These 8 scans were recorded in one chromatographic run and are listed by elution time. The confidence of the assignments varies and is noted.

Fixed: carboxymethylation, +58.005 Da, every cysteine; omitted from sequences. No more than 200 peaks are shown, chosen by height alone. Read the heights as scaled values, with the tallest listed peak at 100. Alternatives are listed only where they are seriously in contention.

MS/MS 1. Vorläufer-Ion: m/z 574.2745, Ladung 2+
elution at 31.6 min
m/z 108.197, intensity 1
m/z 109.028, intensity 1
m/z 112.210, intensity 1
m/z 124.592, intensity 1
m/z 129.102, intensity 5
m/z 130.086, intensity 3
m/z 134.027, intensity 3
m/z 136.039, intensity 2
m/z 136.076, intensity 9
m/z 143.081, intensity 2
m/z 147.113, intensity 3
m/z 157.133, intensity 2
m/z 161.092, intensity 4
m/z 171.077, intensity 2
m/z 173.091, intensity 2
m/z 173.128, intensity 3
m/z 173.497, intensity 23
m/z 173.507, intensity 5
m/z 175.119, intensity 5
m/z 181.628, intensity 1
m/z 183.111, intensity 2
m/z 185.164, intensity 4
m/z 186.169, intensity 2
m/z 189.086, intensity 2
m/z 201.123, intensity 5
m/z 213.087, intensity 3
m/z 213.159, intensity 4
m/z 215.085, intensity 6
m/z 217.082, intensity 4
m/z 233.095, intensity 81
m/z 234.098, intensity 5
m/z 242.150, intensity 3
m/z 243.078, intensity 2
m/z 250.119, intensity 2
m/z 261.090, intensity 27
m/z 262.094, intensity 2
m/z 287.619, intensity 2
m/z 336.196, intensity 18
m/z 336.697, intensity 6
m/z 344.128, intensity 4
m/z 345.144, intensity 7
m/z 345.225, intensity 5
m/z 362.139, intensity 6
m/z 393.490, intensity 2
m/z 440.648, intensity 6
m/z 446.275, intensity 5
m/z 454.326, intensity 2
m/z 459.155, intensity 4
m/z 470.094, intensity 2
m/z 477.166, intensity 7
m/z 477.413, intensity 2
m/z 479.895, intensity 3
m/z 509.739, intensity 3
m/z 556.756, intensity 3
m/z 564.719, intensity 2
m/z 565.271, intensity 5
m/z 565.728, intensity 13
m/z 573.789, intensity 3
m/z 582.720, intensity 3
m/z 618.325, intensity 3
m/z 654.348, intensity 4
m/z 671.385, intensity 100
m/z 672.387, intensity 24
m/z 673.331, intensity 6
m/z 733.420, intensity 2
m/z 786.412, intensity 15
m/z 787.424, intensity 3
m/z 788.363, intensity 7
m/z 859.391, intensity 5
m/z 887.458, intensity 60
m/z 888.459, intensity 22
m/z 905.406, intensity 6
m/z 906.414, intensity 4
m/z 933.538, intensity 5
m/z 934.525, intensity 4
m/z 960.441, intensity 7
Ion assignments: 134.027 (a1), 173.128 (internal-VT-CO), 175.119 (y1), 183.111 (internal-VT-H2O), 201.123 (internal-VT), 213.087 (internal-DP), 217.082 (internal-TD), 233.095 (a2), 234.098 (a2 M+1), 243.078 (b2-H2O), 261.090 (b2), 262.094 (b2 M+1), 336.196 (y6²⁺), 336.697 (y6²⁺ M+1), 344.128 (b3-H2O), 345.225 (y3), 362.139 (b3), 446.275 (y4), 459.155 (b4-H2O), 477.166 (b4), 565.271 (parent-H2O²⁺), 671.385 (y6), 672.387 (y6 M+1), 786.412 (y7), 887.458 (y8), 888.459 (y8 M+1)
Suggested sequence: CVTDPQTGLR (99%)
Molecular formula: C46H78N14O18S
Probable co-eluting peptide: TSTADYSTFR [z=2] - 189.086 (b2), 673.331 (y5), 788.363 (y6), 859.391 (y7), 960.441 (y8)

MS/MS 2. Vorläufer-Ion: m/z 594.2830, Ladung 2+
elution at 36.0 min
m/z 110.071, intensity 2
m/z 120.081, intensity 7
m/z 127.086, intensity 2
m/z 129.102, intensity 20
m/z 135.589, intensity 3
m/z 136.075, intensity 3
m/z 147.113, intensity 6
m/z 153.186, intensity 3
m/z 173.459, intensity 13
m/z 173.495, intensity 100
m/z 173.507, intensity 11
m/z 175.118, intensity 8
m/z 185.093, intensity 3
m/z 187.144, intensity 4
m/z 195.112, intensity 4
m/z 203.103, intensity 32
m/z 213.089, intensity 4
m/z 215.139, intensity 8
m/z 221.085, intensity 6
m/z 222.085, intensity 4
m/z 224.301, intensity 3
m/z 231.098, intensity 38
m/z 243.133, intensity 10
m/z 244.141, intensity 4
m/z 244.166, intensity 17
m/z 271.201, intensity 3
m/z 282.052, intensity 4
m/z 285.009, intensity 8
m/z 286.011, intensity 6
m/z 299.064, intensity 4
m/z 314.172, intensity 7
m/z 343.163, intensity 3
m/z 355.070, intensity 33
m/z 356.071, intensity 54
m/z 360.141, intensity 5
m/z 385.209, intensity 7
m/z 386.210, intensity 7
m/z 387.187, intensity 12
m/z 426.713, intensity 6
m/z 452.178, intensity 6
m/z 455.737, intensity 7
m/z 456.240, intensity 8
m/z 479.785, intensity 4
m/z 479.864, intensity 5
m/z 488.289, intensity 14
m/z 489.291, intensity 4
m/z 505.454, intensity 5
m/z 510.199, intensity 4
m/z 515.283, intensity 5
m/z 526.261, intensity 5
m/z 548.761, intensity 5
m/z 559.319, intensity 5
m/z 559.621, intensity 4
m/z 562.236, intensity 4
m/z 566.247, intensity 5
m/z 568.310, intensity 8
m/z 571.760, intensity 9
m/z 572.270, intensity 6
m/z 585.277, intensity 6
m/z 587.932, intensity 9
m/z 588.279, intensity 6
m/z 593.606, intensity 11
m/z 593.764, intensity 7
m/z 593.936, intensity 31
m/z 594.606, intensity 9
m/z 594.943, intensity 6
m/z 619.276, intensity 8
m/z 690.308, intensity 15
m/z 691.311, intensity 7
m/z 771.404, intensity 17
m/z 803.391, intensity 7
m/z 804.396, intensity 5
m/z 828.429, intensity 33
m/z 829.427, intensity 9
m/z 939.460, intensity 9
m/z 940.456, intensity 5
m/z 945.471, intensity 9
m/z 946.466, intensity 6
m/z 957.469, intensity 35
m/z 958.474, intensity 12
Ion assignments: 120.081 (F immonium), 129.102 (y1-H2O), 147.113 (y1), 203.103 (a2), 213.089 (b2-H2O), 231.098 (b2), 244.166 (y2), 360.141 (b3), 386.210 (y7²⁺), 488.289 (y4), 489.291 (y4 M+1), 559.319 (y5), 585.277 (parent-H2O²⁺), 771.404 (y7), 828.429 (y8), 829.427 (y8 M+1), 939.460 (y9-H2O), 940.456 (y9-H2O M+1), 957.469 (y9), 958.474 (y9 M+1)
Suggested sequence: TEEGPDAPFPK (99%)
Molecular formula: C53H78N12O19

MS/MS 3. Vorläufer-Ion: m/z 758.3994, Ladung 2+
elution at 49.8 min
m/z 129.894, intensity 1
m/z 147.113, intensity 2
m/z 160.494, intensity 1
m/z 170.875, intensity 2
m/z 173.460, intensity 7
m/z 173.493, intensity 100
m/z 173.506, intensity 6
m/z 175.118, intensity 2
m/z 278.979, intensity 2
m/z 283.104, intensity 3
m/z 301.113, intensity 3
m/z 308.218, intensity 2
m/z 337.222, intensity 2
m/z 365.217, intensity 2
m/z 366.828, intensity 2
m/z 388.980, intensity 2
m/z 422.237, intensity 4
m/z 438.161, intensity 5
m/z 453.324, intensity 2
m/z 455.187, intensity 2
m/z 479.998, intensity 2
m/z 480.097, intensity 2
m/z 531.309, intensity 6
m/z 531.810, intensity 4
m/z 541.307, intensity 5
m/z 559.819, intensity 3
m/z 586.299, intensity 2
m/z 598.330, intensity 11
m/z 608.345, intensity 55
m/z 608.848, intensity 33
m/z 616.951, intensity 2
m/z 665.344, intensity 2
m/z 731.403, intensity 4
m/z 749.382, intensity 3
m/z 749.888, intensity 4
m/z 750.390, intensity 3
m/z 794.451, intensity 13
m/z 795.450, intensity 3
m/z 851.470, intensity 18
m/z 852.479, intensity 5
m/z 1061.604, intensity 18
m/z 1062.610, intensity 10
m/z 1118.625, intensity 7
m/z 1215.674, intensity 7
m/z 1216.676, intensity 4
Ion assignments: nothing assigned
Suggested sequence: unidentified

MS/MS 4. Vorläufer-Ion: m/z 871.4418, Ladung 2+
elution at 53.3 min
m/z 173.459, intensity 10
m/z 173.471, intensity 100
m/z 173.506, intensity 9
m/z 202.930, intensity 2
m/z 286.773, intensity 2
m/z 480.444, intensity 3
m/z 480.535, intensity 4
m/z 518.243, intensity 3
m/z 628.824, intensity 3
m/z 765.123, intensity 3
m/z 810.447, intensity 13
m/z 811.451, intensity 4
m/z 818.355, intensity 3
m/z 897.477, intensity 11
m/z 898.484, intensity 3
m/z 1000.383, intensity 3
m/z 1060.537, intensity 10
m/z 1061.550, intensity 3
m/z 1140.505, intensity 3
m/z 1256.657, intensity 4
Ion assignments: 628.824 (y12²⁺), 810.447 (y8), 811.451 (y8 M+1), 897.477 (y9), 898.484 (y9 M+1), 1060.537 (y10), 1061.550 (y10 M+1), 1256.657 (y12)
Suggested sequence: LEEGGPVYSPPAEAAVR (90%)
Molecular formula: C77H120N20O26

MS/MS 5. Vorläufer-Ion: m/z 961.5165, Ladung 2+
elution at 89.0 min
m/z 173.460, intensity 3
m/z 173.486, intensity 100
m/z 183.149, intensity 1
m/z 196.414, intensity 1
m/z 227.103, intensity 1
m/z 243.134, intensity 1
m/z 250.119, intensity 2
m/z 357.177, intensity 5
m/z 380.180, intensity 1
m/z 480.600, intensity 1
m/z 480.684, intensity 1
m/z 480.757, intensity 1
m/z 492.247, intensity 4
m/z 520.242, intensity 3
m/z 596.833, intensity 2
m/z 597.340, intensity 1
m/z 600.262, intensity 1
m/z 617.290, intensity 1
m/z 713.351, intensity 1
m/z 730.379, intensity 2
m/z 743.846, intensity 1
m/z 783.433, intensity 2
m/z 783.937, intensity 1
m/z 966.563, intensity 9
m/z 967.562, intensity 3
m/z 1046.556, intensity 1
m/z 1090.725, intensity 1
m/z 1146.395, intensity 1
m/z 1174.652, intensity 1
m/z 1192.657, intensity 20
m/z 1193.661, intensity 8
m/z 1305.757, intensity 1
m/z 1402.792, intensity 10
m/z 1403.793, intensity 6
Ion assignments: 243.134 (b2), 357.177 (b3), 492.247 (a4), 520.242 (b4), 596.833 (y11²⁺), 597.340 (y11²⁺ M+1), 600.262 (b5-NH3), 617.290 (b5), 713.351 (b6-NH3), 730.379 (b6), 783.433 (y14²⁺), 783.937 (y14²⁺ M+1), 966.563 (y9), 967.562 (y9 M+1), 1174.652 (y11-H2O), 1192.657 (y11), 1193.661 (y11 M+1), 1402.792 (y13), 1403.793 (y13 M+1)
Suggested sequence: LENYPIPEPGPNEVLLK (90%)
Molecular formula: C89H140N20O27

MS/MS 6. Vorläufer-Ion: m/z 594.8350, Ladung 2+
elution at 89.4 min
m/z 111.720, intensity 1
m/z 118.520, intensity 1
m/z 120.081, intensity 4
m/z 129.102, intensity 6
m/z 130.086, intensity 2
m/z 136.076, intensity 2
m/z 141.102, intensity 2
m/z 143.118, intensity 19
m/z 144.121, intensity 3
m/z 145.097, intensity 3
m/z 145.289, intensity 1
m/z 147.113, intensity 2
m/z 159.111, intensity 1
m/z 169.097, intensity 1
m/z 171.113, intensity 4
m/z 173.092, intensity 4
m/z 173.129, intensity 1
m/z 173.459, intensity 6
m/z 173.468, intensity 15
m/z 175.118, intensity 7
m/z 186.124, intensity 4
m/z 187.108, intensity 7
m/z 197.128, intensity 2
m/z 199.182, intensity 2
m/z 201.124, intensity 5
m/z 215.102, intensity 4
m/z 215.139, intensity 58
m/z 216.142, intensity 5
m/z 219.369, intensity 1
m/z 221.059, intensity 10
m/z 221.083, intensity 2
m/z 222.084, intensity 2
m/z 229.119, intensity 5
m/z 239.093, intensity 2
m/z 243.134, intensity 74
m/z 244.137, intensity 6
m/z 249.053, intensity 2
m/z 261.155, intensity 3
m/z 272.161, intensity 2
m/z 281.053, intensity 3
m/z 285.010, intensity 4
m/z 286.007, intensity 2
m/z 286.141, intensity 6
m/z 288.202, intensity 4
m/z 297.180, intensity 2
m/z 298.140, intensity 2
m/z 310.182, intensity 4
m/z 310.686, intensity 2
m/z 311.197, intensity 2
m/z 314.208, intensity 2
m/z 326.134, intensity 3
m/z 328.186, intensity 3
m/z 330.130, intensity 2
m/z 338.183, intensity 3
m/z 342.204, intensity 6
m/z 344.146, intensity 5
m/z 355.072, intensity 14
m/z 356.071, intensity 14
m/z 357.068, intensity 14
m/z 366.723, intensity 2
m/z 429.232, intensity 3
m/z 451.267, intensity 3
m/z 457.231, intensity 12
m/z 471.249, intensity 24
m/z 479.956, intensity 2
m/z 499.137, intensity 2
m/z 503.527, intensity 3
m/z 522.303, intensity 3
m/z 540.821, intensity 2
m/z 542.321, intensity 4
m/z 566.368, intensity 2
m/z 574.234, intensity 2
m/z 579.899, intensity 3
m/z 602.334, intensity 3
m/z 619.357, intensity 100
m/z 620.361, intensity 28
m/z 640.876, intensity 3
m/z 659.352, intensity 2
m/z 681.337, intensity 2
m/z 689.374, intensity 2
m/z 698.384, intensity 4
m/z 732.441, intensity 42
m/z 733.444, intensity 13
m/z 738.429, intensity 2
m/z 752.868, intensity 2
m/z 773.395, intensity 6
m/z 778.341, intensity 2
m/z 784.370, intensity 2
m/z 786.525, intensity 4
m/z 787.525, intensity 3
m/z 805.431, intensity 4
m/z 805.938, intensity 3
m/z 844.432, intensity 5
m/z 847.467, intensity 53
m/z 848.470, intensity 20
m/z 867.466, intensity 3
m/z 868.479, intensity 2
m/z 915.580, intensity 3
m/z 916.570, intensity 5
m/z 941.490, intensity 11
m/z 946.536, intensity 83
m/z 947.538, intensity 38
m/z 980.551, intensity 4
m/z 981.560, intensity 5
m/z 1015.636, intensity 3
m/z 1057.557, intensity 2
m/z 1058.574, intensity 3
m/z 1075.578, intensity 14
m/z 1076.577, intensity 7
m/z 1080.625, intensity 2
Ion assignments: 136.076 (Y immonium), 141.102 (internal-PA-CO), 169.097 (internal-PA), 175.118 (y1), 187.108 (internal-VD-CO), 201.124 (internal-EV-CO), 215.102 (internal-VD), 215.139 (a2), 216.142 (a2 M+1), 229.119 (internal-EV), 243.134 (b2), 244.137 (b2 M+1), 310.182 (y5²⁺), 310.686 (y5²⁺ M+1), 314.208 (a3), 326.134 (internal-EVD-H2O), 328.186 (internal-VDL), 338.183 (y2), 342.204 (b3), 344.146 (internal-EVD), 366.723 (y6²⁺), 429.232 (a4), 451.267 (y3), 457.231 (b4), 522.303 (y4), 602.334 (y5-NH3), 619.357 (y5), 620.361 (y5 M+1), 732.441 (y6), 733.444 (y6 M+1), 847.467 (y7), 848.470 (y7 M+1), 946.536 (y8), 947.538 (y8 M+1), 1075.578 (y9), 1076.577 (y9 M+1)
Suggested sequence: IEVDLPALYR (99%)
Molecular formula: C55H89N13O16
Probable co-eluting peptide: GLDVDSLVIEHIQVNK [z=3] - 147.113 (y1), 171.113 (b2), 261.155 (y2), 286.141 (b3), 738.429 (y6), 867.466 (y7), 980.551 (y8)

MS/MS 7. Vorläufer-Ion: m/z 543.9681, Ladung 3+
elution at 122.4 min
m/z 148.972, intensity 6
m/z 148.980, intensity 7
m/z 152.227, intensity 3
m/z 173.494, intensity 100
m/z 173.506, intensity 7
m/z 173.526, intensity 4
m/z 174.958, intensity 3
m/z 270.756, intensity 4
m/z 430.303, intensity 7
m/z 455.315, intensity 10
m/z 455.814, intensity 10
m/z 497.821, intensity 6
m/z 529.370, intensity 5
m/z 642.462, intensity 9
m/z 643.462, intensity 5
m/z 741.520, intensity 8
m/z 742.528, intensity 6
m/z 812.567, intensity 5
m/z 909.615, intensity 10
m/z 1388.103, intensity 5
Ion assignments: 430.303 (y4), 455.315 (y9²⁺), 455.814 (y9²⁺ M+1), 529.370 (y5), 642.462 (y6), 643.462 (y6 M+1), 741.520 (y7), 742.528 (y7 M+1), 812.567 (y8), 909.615 (y9)
Suggested sequence: NSGTCLSPAVIVGLLK (90%)
Molecular formula: C71H124N18O23S

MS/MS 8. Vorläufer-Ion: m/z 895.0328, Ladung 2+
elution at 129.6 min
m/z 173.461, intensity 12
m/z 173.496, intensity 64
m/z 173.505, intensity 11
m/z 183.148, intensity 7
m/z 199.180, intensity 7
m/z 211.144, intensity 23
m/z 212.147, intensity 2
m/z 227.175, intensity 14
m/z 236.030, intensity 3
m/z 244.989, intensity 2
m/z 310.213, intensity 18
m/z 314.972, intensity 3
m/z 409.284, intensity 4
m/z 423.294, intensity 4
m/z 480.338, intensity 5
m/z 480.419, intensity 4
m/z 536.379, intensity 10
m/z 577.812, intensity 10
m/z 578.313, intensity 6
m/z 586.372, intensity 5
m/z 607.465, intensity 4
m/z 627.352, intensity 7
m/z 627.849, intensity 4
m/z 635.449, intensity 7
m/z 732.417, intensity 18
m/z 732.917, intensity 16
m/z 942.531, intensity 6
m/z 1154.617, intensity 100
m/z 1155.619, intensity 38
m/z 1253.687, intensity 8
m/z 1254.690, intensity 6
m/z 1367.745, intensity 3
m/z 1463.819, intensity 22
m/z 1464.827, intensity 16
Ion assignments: 183.148 (internal-PL-CO), 199.180 (a2), 211.144 (internal-PL), 212.147 (internal-PL M+1), 227.175 (b2), 310.213 (internal-LVP), 409.284 (internal-VPLV), 423.294 (b4), 536.379 (b5), 577.812 (y10²⁺), 578.313 (y10²⁺ M+1), 586.372 (y5), 627.352 (y11²⁺), 627.849 (y11²⁺ M+1), 635.449 (b6), 732.417 (y13²⁺), 732.917 (y13²⁺ M+1), 942.531 (y8), 1154.617 (y10), 1155.619 (y10 M+1), 1253.687 (y11), 1254.690 (y11 M+1), 1463.819 (y13), 1464.827 (y13 M+1)
Suggested sequence: LLVPLVPDLQDVAQLR (90%)
Molecular formula: C82H141N21O23

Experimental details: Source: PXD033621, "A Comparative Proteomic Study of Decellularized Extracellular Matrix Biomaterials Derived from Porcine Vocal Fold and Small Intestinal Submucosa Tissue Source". organism=Sus scrofa. The proteins were cleaved with trypsin. Instrument = Orbitrap Fusion.